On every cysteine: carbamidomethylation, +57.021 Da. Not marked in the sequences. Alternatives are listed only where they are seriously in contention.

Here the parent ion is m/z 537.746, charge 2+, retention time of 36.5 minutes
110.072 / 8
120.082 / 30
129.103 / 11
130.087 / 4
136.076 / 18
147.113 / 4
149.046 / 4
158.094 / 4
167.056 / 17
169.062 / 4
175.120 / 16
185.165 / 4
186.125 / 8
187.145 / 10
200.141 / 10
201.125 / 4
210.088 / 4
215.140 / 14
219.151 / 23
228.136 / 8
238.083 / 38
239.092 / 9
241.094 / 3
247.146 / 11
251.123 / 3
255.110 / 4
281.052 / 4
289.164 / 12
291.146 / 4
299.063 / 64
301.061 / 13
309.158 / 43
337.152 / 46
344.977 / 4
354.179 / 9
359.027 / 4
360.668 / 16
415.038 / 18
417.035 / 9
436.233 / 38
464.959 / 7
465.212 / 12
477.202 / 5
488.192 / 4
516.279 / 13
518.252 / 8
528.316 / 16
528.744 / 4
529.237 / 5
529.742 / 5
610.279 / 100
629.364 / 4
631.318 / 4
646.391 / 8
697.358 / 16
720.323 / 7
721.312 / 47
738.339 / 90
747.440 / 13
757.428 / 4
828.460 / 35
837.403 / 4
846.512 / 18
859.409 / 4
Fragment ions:
110.072 → immonium H
120.082 → immonium F
158.094 → y1-17
175.120 → y1
518.252 → b5-18
528.744 → parent-18^2
529.237 → parent-17^2
529.742 → parent-17^2 13C
610.279 → y5
721.312 → y6-17
738.339 → y6
837.403 → y7
Call: [+43.0058]-HGVQACFGR 0.90
Theoretical neutral mass: 1073.4825 Da; Intensity explained: 32%; Taxon: Homo sapiens; Residues the ladder does not order: H1-G2, A5-G8

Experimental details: Taxon: Homo sapiens. The method of fragmentation was HCD.